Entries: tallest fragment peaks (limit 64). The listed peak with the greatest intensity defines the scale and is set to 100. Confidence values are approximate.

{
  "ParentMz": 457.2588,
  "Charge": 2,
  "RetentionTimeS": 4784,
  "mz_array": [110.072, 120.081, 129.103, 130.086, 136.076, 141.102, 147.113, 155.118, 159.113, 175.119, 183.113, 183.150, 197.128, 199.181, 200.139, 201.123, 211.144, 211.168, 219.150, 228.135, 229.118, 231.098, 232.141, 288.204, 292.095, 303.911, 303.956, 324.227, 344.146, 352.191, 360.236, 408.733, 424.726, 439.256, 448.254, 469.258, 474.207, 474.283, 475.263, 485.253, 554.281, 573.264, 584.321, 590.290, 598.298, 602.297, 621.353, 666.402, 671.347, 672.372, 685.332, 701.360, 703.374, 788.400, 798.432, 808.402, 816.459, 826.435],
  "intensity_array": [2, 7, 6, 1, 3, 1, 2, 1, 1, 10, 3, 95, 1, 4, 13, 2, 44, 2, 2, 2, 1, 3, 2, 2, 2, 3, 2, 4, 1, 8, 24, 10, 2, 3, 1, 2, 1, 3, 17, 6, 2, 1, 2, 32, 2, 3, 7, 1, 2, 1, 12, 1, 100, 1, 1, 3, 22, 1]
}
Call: PIIDDKGR
Match probability: 0.99
Alternatives: -
PTMs: none
Chemical formula: C39H68N12O13
Calculated mass: 912.5029 Da
Error: +0.2 ppm
Share of listed intensity explained: 77%
Bond coverage: 7 of 7
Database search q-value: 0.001
Measured neutral mass: 912.503 Da
Termini: one end was not made by the enzyme
Order not fixed by the main ion series: none
Peak assignments:
- y1, 175.119
- y2, 232.141
- y3, 360.236
- y4, 475.263
- y5, 590.290
- y6, 703.374
- y6(2+), 352.191
- y7, 816.459
- y7(2+), 408.733
- b2, 211.144
- b3, 324.227
- b4, 439.256
- b5, 554.281
- y5-NH3, 573.264
- a2, 183.150
- precursor-H2O(2+), 448.254
- internal ID-CO, 201.123
- internal ID, 229.118
- internal IDD, 344.146

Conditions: Source species: Mus musculus. Conditions of this sample: genotype: wild type; health: healthy. Proteolysis: trypsin. These are HCD spectra acquired on Q Exactive HF-X.